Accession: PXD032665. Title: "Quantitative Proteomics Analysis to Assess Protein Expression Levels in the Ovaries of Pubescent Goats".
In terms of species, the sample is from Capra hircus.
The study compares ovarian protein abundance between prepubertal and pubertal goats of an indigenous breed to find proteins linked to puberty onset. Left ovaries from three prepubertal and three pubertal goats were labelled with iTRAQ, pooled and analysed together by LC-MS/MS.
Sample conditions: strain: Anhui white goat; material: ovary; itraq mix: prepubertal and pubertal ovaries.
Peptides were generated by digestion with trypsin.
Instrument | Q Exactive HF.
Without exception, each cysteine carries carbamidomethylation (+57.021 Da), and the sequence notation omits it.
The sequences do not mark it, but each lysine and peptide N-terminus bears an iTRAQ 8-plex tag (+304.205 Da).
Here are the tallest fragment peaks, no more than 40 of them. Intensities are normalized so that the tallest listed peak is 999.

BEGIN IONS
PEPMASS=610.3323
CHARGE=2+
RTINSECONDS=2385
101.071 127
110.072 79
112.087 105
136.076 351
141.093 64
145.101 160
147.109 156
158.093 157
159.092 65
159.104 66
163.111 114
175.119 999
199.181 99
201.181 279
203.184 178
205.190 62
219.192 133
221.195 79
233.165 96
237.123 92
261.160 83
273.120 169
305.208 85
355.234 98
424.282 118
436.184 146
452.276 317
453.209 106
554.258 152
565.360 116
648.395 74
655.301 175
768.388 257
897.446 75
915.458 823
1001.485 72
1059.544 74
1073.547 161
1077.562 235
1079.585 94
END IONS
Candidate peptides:
1. FLTTYDR (prob. 98%)
PTMs: only the fixed ones; Elemental formula: C49[13C]7H86N13[15N]O16; Theoretical neutral mass: 1218.6551 Da; Explained intensity: 47%; Bond coverage: 5 of 6; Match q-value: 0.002
What each peak is: 175.119 y1 +R, 453.209 y3 +YD, 554.258 y4 +T, 655.301 y5 +T, 768.388 y6 +L, 452.276 b1 +F, 565.360 b2 +L, 158.093 y1-NH3, 273.120 y2-NH3, 436.184 y3-NH3, 648.395 b3-H2O, 424.282 a1, 112.087 immonium R-NH3, 136.076 immonium Y